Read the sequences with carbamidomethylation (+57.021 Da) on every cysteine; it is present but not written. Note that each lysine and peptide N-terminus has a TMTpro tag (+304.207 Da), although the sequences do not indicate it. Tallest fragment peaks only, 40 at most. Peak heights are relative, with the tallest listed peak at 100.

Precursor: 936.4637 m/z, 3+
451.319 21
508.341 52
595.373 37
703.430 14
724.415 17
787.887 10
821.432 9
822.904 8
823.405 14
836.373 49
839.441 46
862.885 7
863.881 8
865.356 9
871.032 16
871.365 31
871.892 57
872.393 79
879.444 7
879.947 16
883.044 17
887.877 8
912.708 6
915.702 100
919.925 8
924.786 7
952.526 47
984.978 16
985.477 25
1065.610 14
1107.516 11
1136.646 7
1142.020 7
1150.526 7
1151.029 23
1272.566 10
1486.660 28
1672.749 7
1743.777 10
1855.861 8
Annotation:
- 451.319: y1 +K
- 508.341: y2 +G
- 595.373: y3 +S
- 724.415: y4 +E
- 839.441: y5 +D
- 952.526: y6 +L
- 1065.610: y7 +I
- 1136.646: y8 +A
- 703.430: b4
- 1272.566: b9
- 1486.660: b11 +DV
- 1855.861: b15
- 821.432: y5-H2O
Proposed peptides:
* DLGLS[Phospho]ESGEDVNAAILDESGK [leaning, 65%]
* DLGLSES[Phospho]GEDVNAAILDESGK [doubtful, 35%]
Protein match: Protein disulfide-isomerase A4 (Pdia4, P08003)
Organism: Mus musculus
Neutral mass: 2806.369 Da

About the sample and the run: Species: Mus musculus. The study asks how the Parkinson's disease-linked LRRK2 G2019S variant, and a kinase-dead D1994A mutant, change LRRK2 substrate phosphorylation in mouse bone marrow-derived macrophages after lysosomal damage. Wild-type and mutant macrophages, untreated or treated with LLOMe, were compared by TMTpro 16-plex proteomics and phosphoproteomics with four replicates per condition. The sample: material: bone marrow-derived macrophages. Proteins were digested with trypsin. Instrument and fragmentation method: Orbitrap Eclipse, CID.